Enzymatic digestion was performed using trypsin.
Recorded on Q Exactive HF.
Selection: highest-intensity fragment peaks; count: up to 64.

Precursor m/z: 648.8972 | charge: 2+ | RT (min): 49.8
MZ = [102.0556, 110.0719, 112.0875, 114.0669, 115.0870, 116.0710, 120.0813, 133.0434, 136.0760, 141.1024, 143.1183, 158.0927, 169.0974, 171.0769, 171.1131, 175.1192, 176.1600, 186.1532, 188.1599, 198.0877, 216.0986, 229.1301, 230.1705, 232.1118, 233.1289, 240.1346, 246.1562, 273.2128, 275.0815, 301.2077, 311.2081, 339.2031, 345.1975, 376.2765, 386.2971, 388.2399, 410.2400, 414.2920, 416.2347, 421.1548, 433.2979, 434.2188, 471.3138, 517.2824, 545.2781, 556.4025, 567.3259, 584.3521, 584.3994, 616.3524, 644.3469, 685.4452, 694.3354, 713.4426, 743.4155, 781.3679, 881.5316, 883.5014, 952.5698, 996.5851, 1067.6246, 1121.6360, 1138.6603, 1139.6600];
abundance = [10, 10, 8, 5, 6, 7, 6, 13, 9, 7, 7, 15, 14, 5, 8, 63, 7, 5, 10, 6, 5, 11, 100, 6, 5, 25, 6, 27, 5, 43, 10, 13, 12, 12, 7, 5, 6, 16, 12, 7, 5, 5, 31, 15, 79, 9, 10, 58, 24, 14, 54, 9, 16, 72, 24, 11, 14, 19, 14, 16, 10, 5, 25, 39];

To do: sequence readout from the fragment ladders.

A precursor at m/z 648.8972 with charge 2+ means a neutral mass of 1295.780 Da.

y ladder as read from the C-terminus, with water plus a proton (19.018) as the base:
y1 175.1192: +156.1014 = R
y2 246.1562: +71.0370 = A
y(n) 584.3521: +338.1959 = a gap of unknown composition
y(n) 883.5014: +299.1493 = a gap that may be L/I + W (this step gives no order)
y(n) 996.5851: +113.0837 = L/I
The last y ion falls 300.20 short of MH+, which corresponds to A with the terminal +229.16

The b ions, taken from the N-terminus, build up from a proton (1.007):
b1 301.2077: +300.2004 = A with the terminal +229.16
b2 414.2920: +113.0843 = L/I
b3 471.3138: +57.0218 = G
b4 584.3994: +113.0856 = L/I
b5 713.4426: +129.0432 = E
b7 881.5316: +168.0890 = a gap that may be A + P (this step gives no order)
b8 952.5698: +71.0382 = A
Between the last b ion and the whole peptide (MH+ - H2O): 326.21 = a gap of unknown composition

Between the cleavages of b 952.5698 and y 246.1562, by the precursor mass: 99.07 = V

Together the steps give [TMT6plex]-ALGLE<168.0890>AVAR, with each open stretch written as its mass. Mass does not tell L from I, so L stands for either.

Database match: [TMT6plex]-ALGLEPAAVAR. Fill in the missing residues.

168.0890 = PA (calculated 168.090)
The peptide's calculated mass is 1295.776 Da.

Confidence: high, 99%
Peak annotations:
y1+: 175.1192
y2+: 246.1562
y6+: 584.3521
y9+: 883.5014
y10+: 996.5851
b1+: 301.2077
b2+: 414.2920
b3+: 471.3138
b4+: 584.3994
b5+: 713.4426
b7+: 881.5316
b8+: 952.5698
y1-NH3+: 158.0927
y2-NH3+: 229.1301
y6-NH3+: 567.3259
a1+: 273.2128
a2+: 386.2971
a4+: 556.4025
a5+: 685.4452
int. PAA: 240.1346
int. PAAV: 339.2031
int. PAAVA: 410.2400
imm. E: 102.0556
imm. R-NH3: 112.0875
intact tag: 230.1705